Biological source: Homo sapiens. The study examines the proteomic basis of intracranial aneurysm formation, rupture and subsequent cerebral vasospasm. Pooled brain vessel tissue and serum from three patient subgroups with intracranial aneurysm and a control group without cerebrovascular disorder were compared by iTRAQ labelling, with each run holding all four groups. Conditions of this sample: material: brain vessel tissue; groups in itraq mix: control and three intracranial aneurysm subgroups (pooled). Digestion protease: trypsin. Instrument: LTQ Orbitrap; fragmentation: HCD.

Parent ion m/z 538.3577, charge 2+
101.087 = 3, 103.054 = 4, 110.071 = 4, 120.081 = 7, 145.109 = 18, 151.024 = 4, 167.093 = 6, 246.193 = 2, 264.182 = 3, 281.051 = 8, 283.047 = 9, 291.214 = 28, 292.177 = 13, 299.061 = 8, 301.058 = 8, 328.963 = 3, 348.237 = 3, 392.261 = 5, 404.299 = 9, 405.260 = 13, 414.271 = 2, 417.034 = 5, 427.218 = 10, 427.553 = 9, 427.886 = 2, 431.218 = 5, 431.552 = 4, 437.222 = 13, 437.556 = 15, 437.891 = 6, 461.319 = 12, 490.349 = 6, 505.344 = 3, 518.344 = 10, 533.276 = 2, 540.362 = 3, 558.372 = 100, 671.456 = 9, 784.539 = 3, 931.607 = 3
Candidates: {"[+144.1021]-FIIPGLK[+144.1021]": 0.99}
Chemical formula: C48[13C]6H90N10[15N]2O10
Measured neutral mass: 1074.701 Da
Annotation:
* 120.081 = imm F
* 145.109 = intact tag
* 264.182 = a1
* 291.214 = y1
* 292.177 = b1
* 404.299 = y2
* 405.260 = b2
* 461.319 = y3
* 490.349 = a3
* 518.344 = b3
* 540.362 = y4-H2O
* 558.372 = y4
* 671.456 = y5
* 784.539 = y6